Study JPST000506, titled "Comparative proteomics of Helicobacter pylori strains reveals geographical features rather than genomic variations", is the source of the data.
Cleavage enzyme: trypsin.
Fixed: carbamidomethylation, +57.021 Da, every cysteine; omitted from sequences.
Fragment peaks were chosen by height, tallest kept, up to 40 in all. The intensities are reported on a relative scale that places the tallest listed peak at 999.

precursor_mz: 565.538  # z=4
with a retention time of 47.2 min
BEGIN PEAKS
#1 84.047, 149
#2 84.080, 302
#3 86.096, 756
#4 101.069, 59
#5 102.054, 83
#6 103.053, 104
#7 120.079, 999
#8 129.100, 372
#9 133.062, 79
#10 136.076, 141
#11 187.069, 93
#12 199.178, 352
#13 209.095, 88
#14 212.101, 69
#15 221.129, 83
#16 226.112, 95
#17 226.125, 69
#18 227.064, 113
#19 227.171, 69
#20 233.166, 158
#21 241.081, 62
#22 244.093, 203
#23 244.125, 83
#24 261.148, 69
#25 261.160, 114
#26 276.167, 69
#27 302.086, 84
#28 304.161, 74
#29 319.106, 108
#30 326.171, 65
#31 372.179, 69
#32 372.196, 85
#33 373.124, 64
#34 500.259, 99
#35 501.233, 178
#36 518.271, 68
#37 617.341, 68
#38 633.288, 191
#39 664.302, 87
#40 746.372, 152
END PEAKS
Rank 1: LLETFKYEGEGVFLDQENK (prob. 90%)
Molecular formula: C103H155N23O34
Calculated mass: 2258.1107 Da
Intensity explained: 73%
Source protein: Cytosol aminopeptidase (pepA, O25294)
Residues: 38-56
Neutral mass: 2258.123 Da
Assigned peaks: 120.08 is F immonium, 86.10 is L/I immonium, 129.10 is y1-H2O, 199.18 is a2, 84.08 is K-NH3 immonium, 244.09 is int. DQ, 633.29 is y5, 501.23 is y4-NH3, 746.37 is y6, 84.05 is E-H2O immonium, 136.08 is Y immonium, 261.16 is y2, 500.26 is y4-H2O, 187.07 is int. EG, 372.20 is y3-H2O, 244.13 is y2-NH3, 102.05 is E immonium, 227.17 is b2, 518.27 is y4, 101.07 is Q immonium